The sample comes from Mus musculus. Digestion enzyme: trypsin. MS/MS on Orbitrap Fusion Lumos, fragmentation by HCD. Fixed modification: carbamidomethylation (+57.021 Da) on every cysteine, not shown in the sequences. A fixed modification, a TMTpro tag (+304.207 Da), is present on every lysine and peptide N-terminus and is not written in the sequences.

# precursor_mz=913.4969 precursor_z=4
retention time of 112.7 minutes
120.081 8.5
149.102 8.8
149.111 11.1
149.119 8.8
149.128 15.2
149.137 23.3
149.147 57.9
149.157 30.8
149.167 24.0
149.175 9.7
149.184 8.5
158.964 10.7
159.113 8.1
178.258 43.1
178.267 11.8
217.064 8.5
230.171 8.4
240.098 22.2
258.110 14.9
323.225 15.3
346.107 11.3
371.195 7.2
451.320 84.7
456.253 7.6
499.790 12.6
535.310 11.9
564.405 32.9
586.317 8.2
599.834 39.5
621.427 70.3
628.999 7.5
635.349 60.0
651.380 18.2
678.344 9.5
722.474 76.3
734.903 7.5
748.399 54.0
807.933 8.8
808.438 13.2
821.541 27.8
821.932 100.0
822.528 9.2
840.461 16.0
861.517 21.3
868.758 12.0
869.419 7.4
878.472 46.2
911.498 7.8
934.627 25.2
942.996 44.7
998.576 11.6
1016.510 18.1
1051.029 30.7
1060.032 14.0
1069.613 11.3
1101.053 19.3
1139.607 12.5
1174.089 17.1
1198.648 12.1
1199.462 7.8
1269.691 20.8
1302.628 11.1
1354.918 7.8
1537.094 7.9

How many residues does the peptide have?
27 residues in total.

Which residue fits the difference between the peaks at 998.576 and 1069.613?
A gap of 71.037 fits alanine (A), residue mass 71.037.

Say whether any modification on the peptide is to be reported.
Yes, report oxidation on M15.

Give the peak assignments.
y1 +K 451.320
y2 +I 564.405
y3 +G 621.427
y4 +T 722.474
y5 +V 821.541
y6 +L 934.627
b3 +QFA 651.380
b5 +PI 861.517
b6 +H 998.576
b6++ 499.790
b7 +A 1069.613
b7++ 535.310
b8 +E 1198.648
b8++ 599.834
b9 +A 1269.691
b9++ 635.349
b11++ +PE 748.399
b12++ +F 821.932
b13++ +I 878.472
b14++ +E 942.996
b15++ +M[+15.9949] 1016.510
b16++ +S 1060.032
b18++ +VE 1174.089
b20++ +QE 1302.628
b16-H2O++ 1051.029
b17-NH3++ 1101.053
internal EQ-H2O 240.098
internal EQ 258.110
internal QEI 371.195
imm. F 120.081

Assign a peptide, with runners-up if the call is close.
1. QFAPIHAEAPEFIEM[+15.9949]SVEQEILVTGIK | 98%

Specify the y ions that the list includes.
y1, y2, y3, y4, y5 and y6.